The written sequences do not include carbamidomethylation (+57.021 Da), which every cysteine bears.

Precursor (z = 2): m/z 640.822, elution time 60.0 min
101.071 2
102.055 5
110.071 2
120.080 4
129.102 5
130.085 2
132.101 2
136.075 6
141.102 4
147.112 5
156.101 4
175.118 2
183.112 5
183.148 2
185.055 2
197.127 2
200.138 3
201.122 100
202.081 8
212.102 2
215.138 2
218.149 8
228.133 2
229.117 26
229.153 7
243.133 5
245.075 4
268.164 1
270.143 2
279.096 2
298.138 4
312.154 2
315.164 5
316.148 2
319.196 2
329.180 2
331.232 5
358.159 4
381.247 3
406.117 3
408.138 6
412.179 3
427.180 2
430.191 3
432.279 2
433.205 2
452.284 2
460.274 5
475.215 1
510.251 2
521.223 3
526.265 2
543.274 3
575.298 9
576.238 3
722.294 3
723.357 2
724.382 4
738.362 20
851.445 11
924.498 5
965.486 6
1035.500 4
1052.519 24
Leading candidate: DISNLYDEIAK
Assignment confidence: 99%
Elemental formula: C56H89N13O21
Calculated mass: 1279.6296 Da
Share of listed intensity explained: 78%
Bond coverage: 9 of 10
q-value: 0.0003
Precursor neutral mass: 1279.629 Da
Order taken from the database: D1-I2
Matched peaks: Imm-E 102.06, y1-H2O 129.10, y1-NH3 130.09, Imm-Y 136.08, y1 147.11, y2-H2O 200.14, a2 201.12, internal SN 202.08, internal EI-CO 215.14, y2 218.15, internal NL 228.13, b2 229.12, internal EI 243.13, internal DE 245.08, internal YD 279.10, b3-H2O 298.14, internal ISN 315.16, b3 316.15, y3 331.23, internal DEI 358.16, internal YDE 408.14, b4-H2O 412.18, b4 430.19, y4 460.27, internal LYDE 521.22, b5 543.27, y5 575.30, y6 738.36, y7 851.45, y8 965.49, y9-NH3 1035.50, y9 1052.52

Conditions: Sample: Actinia fragacea. The protein sample was treated with trypsin for digestion. Which instrument? Q Exactive HF.